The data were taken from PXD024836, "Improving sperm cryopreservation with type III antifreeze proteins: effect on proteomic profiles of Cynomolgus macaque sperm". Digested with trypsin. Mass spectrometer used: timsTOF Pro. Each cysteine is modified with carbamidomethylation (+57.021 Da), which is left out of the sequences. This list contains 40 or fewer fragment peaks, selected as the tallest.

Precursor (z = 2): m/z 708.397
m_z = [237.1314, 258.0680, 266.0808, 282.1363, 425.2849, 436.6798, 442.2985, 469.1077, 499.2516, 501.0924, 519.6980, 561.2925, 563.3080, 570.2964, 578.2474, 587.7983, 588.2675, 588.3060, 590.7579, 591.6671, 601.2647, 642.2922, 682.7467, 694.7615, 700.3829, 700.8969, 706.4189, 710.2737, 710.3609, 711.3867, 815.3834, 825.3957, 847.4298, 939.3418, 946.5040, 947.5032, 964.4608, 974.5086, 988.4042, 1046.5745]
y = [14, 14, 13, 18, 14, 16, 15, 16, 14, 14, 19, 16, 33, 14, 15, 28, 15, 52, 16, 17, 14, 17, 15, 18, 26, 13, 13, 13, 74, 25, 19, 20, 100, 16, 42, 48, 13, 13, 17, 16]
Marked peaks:
ion	m/z
y5+	563.3080
y7+	847.4298
y8+	946.5040
b6+	706.4189
y8+ isotope	947.5032
Top candidate: KIEVVHFTSLSR (confidence 90%)
Modifications: none | Chemical formula: C64H106N18O18 | Calculated monoisotopic mass: 1414.7932 Da | Intensity explained: 26% | Cleavages seen: 4 of 11